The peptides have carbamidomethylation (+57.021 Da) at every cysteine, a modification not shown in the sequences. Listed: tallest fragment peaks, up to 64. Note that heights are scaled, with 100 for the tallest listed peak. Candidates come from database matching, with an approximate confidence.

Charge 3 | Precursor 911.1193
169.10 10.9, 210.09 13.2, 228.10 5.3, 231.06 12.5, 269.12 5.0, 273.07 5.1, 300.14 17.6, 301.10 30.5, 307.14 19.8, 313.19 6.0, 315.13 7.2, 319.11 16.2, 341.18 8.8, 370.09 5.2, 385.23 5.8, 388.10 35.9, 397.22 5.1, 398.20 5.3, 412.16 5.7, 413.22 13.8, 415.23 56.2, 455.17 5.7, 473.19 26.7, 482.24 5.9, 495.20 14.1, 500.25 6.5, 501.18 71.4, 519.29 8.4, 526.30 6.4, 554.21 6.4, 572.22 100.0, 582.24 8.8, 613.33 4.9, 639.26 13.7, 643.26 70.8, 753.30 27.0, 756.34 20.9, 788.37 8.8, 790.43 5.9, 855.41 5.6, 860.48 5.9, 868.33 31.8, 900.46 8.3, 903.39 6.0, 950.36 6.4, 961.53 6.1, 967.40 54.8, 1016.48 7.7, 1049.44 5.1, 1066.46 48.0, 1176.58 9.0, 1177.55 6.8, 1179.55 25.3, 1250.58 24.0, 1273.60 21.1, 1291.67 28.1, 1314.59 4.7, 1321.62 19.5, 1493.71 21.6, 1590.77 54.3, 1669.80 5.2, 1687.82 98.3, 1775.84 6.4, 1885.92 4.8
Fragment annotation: 269.12 int(PGN); 300.14 int(PAM); 301.10 b3-H2O; 319.11 b3; 397.22 y4-H2O; 398.20 y4-NH3; 413.22 int(LPAM); 415.23 y4; 526.30 int(PAMLL); 613.33 int(PAMLLS); 788.37 y8; 903.39 y9; 1016.48 y10; 1321.62 y13-H2O; 1493.71 y15; 1590.77 y16; 1669.80 y17-H2O; 1687.82 y17
Rank 1: ASCLPAMLLSPPPGSHVIDACAAPGNK (0.90)
Molecular formula: C117H191N33O36S3 | Monoisotopic mass: 2730.3292 Da | Error: +2.5 ppm | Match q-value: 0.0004 | Stretches of unproven order: A1-C3, L4-S10, P13-V17, A20-A23, P24-K27

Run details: The sample is from Cricetulus griseus. Recorded for this sample: strain: CHO cells; material: cells; extract: membrane fraction. Digestion: trypsin. Analysis was carried out on Q Exactive HF. Multiply charged fragments may be listed at their singly charged m/z, since the data were charge-deconvoluted.